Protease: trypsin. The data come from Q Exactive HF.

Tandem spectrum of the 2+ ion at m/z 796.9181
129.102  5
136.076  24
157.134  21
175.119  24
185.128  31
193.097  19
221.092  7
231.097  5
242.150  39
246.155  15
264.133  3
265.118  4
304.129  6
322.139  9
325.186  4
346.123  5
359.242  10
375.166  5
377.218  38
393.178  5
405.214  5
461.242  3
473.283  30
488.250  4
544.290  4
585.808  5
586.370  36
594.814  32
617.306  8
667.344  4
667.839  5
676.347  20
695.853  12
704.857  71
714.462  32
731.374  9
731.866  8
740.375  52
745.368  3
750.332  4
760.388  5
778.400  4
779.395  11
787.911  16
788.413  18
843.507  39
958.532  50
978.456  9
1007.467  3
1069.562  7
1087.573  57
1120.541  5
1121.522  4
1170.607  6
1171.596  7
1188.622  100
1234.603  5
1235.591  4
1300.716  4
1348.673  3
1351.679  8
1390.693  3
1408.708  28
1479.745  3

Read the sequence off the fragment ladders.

With m/z 796.9181 and charge 2+, the precursor has a neutral mass of 1591.822 Da.

We read the y series from the C-terminus, starting from water plus a proton (19.018):
y1 175.119: +156.101 = R
y2 246.155: +71.036 = A
y3 359.242: +113.087 = L/I
y4 473.283: +114.041 = N
y5 586.370: +113.087 = L/I
y6 714.462: +128.092 = K
y7 843.507: +129.045 = E
y8 958.532: +115.025 = D
y9 1087.573: +129.041 = E
y10 1188.622: +101.049 = T
y11 1351.679: +163.057 = Y
y12 1408.708: +57.029 = G
y13 1479.745: +71.037 = A
Whole peptide (MH+) minus the last y ion: 113.08 = L/I

b series, reading in from the N-terminus, initial value a proton (1.007):
b2 185.128: +184.121 = a gap that could be A + L/I
b3 242.150: +57.022 = G
b4 405.214: +163.064 = Y
b? 750.332: +345.118 = an open gap
b? 1007.467: +257.135 = a gap that could be A + W, or E + K, or R + T
b? 1234.603: +227.136 = a gap that could be A + R, or L/I + N, or Q + V
Step from the final b ion to the whole peptide (MH+ - H2O): 340.22 = an open gap

Answer: the peptide is LAGYTEDEKLNIAR, with calculated mass 1591.821 Da. The masses do not tell L from I, so that choice is not read from the ladders.

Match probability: 0.99
Assignments: {"1188.622": "y10", "704.857": "y12++", "1087.573": "y9", "740.375": "y13++", "958.532": "y8", "843.507": "y7", "242.150": "b3", "377.218": "a4", "586.370": "y5", "594.814": "y10++", "714.462": "y6", "185.128": "b2", "473.283": "y4", "1408.708": "y12", "175.119": "y1", "136.076": "Imm-Y", "157.134": "a2", "676.347": "y11++", "193.097": "internal-GY-CO", "788.413": "prec-H2O++ 13C", "787.911": "prec-H2O++", "246.155": "y2", "695.853": "y12-H2O++", "359.242": "y3", "731.374": "y13-H2O++", "322.139": "internal-GYT", "731.866": "y13-NH3++", "1351.679": "y11", "1069.562": "y9-H2O", "1171.596": "y10-NH3", "221.092": "internal-GY", "304.129": "internal-GYT-H2O", "1170.607": "y10-H2O", "405.214": "b4", "667.839": "y11-NH3++", "393.178": "internal-AGYT", "1234.603": "b11", "346.123": "internal-TED", "231.097": "internal-TE", "585.808": "y10-H2O++", "667.344": "y11-H2O++", "544.290": "y9++", "750.332": "b7", "488.250": "b5-H2O", "265.118": "internal-YT", "1479.745": "y13", "1390.693": "y12-H2O", "1007.467": "b9"}